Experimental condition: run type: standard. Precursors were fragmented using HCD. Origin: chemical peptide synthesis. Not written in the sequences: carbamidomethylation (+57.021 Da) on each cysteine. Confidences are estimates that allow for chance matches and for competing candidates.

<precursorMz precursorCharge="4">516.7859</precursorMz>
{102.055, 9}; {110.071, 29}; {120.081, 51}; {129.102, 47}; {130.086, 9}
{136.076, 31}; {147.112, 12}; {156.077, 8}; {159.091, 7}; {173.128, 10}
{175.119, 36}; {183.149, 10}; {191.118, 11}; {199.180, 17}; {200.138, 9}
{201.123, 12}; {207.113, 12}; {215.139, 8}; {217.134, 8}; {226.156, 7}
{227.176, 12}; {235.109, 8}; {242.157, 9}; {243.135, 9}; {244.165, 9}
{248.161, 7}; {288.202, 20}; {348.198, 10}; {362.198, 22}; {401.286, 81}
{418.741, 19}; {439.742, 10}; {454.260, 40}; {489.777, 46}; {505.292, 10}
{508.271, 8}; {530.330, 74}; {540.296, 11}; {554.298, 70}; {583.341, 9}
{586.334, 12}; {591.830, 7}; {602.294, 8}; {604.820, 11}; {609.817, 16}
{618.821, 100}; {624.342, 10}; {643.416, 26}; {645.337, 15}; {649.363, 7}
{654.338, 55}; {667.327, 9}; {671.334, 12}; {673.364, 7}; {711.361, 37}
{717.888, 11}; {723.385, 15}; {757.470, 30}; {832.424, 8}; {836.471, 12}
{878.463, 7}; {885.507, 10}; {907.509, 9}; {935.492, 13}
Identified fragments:
102.055  imm E
110.071  imm H
175.119  y1
199.180  int. LI-CO
215.139  int. LE-CO
227.176  int. LI
243.135  int. LE
288.202  y2
362.198  b7^2
401.286  y3
418.741  b8^2
454.260  b9^2
489.777  b10^2
530.330  y4
554.298  b11^2
586.334  b6
609.817  b12-H2O^2
618.821  b12^2
643.416  y5
645.337  b13-H2O^2
654.338  b13^2
711.361  b14^2
723.385  b7
832.424  b16^2
836.471  b8
907.509  b9
Peptide call: SGRTALHLAAEEANLELIR
Posterior probability: 0.99
Runners-up: none
Modifications: none
Calculated mass: 2063.1124 Da
Matched intensity: 63%